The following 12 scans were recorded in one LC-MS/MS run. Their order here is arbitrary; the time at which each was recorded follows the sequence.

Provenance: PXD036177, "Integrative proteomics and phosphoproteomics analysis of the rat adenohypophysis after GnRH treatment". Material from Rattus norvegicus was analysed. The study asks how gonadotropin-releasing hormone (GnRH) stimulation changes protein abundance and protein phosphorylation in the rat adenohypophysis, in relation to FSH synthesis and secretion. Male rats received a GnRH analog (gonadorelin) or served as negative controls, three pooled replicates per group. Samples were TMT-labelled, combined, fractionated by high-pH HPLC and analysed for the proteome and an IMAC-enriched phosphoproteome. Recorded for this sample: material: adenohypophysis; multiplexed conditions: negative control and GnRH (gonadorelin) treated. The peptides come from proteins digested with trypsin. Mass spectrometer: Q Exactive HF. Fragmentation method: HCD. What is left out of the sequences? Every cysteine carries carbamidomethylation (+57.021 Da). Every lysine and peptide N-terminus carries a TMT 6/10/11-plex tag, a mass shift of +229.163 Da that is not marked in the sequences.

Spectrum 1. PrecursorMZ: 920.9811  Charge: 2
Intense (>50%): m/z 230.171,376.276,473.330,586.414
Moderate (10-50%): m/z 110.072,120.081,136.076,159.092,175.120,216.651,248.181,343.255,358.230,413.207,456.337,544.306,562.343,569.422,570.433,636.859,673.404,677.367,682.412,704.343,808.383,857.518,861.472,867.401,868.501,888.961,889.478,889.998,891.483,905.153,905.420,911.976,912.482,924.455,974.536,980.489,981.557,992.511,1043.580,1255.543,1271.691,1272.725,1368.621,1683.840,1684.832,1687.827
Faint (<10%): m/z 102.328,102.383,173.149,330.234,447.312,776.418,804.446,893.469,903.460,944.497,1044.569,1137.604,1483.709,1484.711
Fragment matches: 230.171 cleaved tag; 473.330 y2; 376.276 y1; 586.414 y3; 358.230 b1; 1255.543 b7; 136.076 imm(Y); 912.482 precursor-NH3^2; 1368.621 b8; 159.092 imm(W); 704.343 b3; 544.306 b2; 861.472 y5; 980.489 b5; 867.401 b4; 974.536 y6; 911.976 precursor-H2O^2; 330.234 a1; 1484.711 y9+i; 1483.709 y9; 1137.604 y7
Proposed sequence: QWCYLCDLPK 99%
Elution time: 47.3 minutes

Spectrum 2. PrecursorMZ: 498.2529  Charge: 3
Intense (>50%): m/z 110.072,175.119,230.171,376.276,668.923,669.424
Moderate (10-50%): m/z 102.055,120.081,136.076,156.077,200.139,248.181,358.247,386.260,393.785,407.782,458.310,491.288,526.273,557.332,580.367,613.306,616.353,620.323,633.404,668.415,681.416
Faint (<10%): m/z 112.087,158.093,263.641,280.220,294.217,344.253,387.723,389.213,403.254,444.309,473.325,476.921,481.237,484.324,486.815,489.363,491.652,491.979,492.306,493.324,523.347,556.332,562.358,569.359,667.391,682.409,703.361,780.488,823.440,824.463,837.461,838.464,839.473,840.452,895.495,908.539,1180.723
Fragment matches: 110.072 imm(H); 230.171 cleaved tag; 175.119 y1; 120.081 imm(F); 620.323 b3; 491.288 b2; 613.306 y5; 526.273 y4; 102.055 imm(E); 476.921 precursor-CH4SO^3; 389.213 y3; 703.361 b4-CH4SO; 158.093 y1-NH3; 263.641 y4^2; 112.087 imm(R-NH3)
Proposed sequence: NFEM(+15.99)LSHVDR 99%
Elution time: 26.0 minutes

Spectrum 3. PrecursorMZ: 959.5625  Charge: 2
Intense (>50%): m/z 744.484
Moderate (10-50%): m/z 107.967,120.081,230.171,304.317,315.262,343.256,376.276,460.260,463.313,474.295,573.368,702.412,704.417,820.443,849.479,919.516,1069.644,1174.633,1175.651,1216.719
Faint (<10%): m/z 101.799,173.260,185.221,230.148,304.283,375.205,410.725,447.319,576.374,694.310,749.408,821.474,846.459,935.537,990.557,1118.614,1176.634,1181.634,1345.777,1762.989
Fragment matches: 744.484 y5; 230.171 cleaved tag; 849.479 b5; 1174.633 b8; 702.412 b4; 1069.644 y8; 474.295 b2; 376.276 y1; 343.256 b1; 573.368 b3; 463.313 y2; 1216.719 y9; 120.081 imm(F); 315.262 a1; 1345.777 y10
Proposed sequence: LMVEFPLDPALSK 99%
Elution time: 53.7 minutes

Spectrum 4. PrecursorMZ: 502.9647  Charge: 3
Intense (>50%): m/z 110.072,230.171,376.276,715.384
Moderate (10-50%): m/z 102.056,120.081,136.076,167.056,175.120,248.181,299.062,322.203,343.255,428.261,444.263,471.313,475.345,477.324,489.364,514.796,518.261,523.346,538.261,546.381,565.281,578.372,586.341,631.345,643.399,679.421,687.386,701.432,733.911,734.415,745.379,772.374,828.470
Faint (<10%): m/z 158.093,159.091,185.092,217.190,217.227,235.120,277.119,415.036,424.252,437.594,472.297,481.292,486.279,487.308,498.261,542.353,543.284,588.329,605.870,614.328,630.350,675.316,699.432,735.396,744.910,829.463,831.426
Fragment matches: 376.276 y1; 715.384 b4; 230.171 cleaved tag; 477.324 y2; 586.341 b3; 578.372 y3; 102.056 imm(E); 679.421 y4; 828.470 b5; 343.255 b1; 687.386 a4; 471.313 b2
Proposed sequence: LQDELTTTK 99%
Elution time: 34.1 minutes

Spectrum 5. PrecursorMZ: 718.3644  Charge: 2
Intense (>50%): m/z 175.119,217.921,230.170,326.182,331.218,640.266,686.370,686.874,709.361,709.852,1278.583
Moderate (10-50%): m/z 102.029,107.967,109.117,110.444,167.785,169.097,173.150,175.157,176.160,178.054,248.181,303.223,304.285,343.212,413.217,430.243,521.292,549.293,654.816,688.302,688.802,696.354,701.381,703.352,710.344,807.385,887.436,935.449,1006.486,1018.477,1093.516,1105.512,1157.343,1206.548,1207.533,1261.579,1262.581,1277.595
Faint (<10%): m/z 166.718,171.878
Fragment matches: 230.170 cleaved tag; 175.119 y1; 326.182 y3-NH3; 709.852 precursor-NH3^2; 331.218 b1; 709.361 precursor-H2O^2; 1105.512 y11; 1093.516 b9; 1006.486 b8; 343.212 y3; 887.436 y9; 413.217 y4-NH3; 1018.477 y10; 303.223 a1; 549.293 b3; 935.449 b7; 430.243 y4; 169.097 int PA; 807.385 b6; 521.292 a3
Proposed sequence: TSMGSNQASPAR 99%
Elution time: 11.8 minutes

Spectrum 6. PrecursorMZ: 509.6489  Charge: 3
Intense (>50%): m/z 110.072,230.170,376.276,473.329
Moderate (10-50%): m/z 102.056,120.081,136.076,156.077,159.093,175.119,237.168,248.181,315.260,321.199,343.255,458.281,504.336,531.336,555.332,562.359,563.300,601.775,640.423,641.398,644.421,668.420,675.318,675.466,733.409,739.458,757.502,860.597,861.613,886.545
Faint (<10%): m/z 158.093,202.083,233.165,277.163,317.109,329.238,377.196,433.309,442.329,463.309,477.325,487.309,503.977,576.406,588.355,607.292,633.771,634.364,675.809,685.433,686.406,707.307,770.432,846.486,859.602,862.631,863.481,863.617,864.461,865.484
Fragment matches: 376.276 y1; 110.072 imm(H); 230.170 cleaved tag; 504.336 y2; 644.421 b4; 343.255 b1; 886.545 b6; 321.199 y3^2; 641.398 y3; 757.502 b5; 531.336 b3; 102.056 imm(E); 315.260 a1; 487.309 y2-NH3; 503.977 precursor-NH3^3; 770.432 y4
Proposed sequence: ITSLIEHQK 99%
Probable second peptide in the scan: IDPLASNDPK [z=3] - 458.281 b2; 473.329 y2; 555.332 b3; 588.355 y3; 668.420 b4; 739.458 b5
Elution time: 36.5 minutes

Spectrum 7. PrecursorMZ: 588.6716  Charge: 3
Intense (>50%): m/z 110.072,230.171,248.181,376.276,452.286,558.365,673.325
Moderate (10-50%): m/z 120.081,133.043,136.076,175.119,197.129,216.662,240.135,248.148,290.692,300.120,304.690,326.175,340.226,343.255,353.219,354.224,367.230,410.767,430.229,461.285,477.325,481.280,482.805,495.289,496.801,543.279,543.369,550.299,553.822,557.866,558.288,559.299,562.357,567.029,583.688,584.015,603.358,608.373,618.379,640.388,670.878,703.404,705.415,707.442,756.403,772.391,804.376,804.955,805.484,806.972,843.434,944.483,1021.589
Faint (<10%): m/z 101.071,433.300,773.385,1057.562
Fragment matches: 230.171 cleaved tag; 110.072 imm(H); 673.325 y7; 452.286 b6-H2O^2; 304.690 b3^2; 354.224 b4^2; 608.373 b3; 707.442 b4; 495.289 b2; 175.119 y1; 772.391 y8; 248.148 b2^2; 461.285 b6^2; 944.483 y10; 843.434 y9; 367.230 b1; 410.767 b5^2; 1057.562 y11; 101.071 imm(Q)
Proposed sequence: HQLVLTAVDGGTPAR 99%
Elution time: 29.6 minutes

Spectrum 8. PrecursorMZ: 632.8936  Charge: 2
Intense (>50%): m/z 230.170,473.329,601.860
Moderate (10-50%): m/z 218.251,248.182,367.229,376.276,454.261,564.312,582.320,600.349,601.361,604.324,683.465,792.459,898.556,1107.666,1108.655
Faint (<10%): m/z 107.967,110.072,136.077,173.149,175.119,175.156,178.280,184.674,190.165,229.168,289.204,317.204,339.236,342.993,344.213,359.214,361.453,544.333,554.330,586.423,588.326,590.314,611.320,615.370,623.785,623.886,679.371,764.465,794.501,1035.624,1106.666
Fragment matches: 473.329 y2; 230.170 cleaved tag; 683.465 y4; 582.320 b3; 367.229 b1; 898.556 y6; 792.459 b5; 454.261 b2; 376.276 y1; 564.312 b3-H2O; 339.236 a1; 623.886 precursor-H2O^2; 110.072 imm(H); 764.465 a5; 794.501 y5-NH3; 554.330 a3; 679.371 b4
Proposed sequence: HSQPIPK 99%
Elution time: 15.5 minutes

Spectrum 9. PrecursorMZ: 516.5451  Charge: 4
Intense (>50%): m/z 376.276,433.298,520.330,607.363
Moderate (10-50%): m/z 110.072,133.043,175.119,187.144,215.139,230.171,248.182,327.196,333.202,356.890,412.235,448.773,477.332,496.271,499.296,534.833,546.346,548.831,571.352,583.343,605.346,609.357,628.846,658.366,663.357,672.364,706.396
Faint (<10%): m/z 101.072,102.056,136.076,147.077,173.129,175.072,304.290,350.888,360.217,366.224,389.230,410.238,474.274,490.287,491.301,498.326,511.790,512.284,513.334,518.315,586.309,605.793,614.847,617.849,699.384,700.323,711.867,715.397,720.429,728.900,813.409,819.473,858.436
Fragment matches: 607.363 y4; 376.276 y1; 433.298 y2; 520.330 y3; 548.831 b6^2; 663.357 b8-H2O^2; 230.171 cleaved tag; 110.072 imm(H); 499.296 b5^2; 672.364 b8^2; 628.846 b7^2; 333.202 b5^3; 448.773 b4^2; 133.043 imm(C(cam)); 490.287 b5-H2O^2; 175.072 int SS; 728.900 b9^2; 366.224 b6^3; 147.077 int SS-CO; 512.284 precursor-NH3^4
Proposed sequence: GHKDTVCSLSSGK 99%
Elution time: 19.2 minutes

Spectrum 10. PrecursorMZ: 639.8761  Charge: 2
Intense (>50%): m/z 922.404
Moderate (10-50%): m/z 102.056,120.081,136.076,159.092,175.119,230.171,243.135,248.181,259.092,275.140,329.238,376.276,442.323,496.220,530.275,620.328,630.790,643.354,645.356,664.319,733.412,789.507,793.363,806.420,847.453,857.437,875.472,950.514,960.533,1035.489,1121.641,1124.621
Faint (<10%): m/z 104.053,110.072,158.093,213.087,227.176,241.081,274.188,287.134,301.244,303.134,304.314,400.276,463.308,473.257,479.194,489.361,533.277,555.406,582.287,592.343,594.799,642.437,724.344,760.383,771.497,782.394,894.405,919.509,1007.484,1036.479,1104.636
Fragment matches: 175.119 y1; 230.171 cleaved tag; 120.081 imm(F); 102.056 imm(E); 159.092 imm(W); 329.238 b1; 950.514 y7; 789.507 b5; 442.323 b2; 642.437 b4; 555.406 b3; 301.244 a1; 771.497 b5-H2O; 287.134 y2-NH3; 158.093 y1-NH3; 724.344 y5; 1104.636 b7
Proposed sequence: VLLSFWER 99%
Probable second peptide in the scan: NEFLNLVPDIEEVR [z=3] - 274.188 y2; 473.257 b2; 620.328 b3; 645.356 y5; 733.412 b4; 760.383 y6; 847.453 b5; 857.437 y7; 960.533 b6
Elution time: 51.2 minutes

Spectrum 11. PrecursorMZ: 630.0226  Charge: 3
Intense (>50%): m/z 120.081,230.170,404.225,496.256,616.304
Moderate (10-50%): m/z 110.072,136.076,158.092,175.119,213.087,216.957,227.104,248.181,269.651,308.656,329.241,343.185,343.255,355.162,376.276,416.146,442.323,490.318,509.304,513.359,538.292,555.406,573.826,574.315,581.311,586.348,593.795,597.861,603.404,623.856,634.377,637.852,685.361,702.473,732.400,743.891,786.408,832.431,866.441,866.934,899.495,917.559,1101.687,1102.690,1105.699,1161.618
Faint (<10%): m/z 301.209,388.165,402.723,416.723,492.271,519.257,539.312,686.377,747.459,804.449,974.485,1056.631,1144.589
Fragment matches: 120.081 imm(F); 230.170 cleaved tag; 603.404 y3; 376.276 y1; 490.318 y2; 538.292 b3; 832.431 b5; 685.361 b4; 355.162 int PEQ; 343.185 b4^2; 702.473 y4; 269.651 b3^2; 110.072 imm(H); 593.795 b8^2; 416.723 b5^2; 1056.631 y7
Proposed sequence: NGHFFPEQVLNK 99%
Probable second peptide in the scan: FDREVDIGIPDATGR [z=3] - 175.119 y1; 404.225 y4; 616.304 y6; 786.408 y8; 899.495 y9; 1161.618 b8
Elution time: 40.3 minutes

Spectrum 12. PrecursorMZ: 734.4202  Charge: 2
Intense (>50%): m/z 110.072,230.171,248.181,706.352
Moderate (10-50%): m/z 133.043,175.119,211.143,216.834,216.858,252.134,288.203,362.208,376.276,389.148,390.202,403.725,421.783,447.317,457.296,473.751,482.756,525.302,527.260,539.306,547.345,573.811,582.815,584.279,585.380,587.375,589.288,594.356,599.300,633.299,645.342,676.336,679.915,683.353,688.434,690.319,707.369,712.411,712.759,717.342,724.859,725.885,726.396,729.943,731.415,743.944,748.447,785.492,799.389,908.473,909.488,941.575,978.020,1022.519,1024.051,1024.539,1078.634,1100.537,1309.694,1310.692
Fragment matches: 230.171 cleaved tag; 110.072 imm(H); 175.119 y1; 683.353 b4; 785.492 y7; 390.202 b1; 1078.634 y10; 941.575 y9; 527.260 b2; 584.279 b3; 133.043 imm(C(cam)); 688.434 y6; 362.208 a1
Proposed sequence: CHGVPLVTISR 99%
Elution time: 29.2 minutes